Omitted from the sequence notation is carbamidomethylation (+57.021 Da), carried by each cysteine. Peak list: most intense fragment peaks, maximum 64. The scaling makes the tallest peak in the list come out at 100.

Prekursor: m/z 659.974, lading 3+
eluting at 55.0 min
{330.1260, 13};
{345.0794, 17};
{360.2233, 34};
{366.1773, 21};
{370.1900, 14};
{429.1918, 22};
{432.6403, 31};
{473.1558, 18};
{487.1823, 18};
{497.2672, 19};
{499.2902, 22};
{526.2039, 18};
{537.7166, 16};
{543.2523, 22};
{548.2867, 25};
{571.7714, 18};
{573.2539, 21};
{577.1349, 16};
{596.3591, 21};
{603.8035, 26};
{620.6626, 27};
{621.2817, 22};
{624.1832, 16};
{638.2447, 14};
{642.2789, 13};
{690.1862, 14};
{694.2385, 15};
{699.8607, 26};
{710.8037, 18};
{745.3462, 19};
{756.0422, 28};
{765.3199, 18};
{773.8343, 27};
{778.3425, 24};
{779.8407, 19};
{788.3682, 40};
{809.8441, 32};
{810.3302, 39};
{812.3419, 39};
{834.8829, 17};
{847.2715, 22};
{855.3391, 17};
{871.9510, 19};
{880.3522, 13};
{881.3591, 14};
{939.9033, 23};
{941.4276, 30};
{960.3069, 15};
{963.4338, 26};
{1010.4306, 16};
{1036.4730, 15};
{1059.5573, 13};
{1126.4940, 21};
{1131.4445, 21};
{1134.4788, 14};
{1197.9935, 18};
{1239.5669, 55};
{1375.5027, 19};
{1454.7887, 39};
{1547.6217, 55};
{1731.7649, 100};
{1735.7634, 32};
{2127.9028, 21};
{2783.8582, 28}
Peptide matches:
1. VFIAEDLGCHM[Oxidation]DDVNVK, 90%
Mods: oxidation on M11
Molecular formula: C84H132N22O29S2
Theoretical neutral mass: 1976.8972 Da
Bond coverage: 6 of 16
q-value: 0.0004
Protein's organism: Escherichia coli
Fragment ions:
360.2233: b3
571.7714: b10++
765.3199: y13-H2O++
809.8441: b14++
939.9033: y16++
1239.5669: y11-CH4SO
1547.6217: y13
1731.7649: y15

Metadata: The sample was sourced from Escherichia coli. Recorded for this sample: run type: fraction series; extract: tryptic digest, SCX StageTip fractionation; fraction: SCX fraction 1. Protease: trypsin. The instrument used was timsTOF Pro.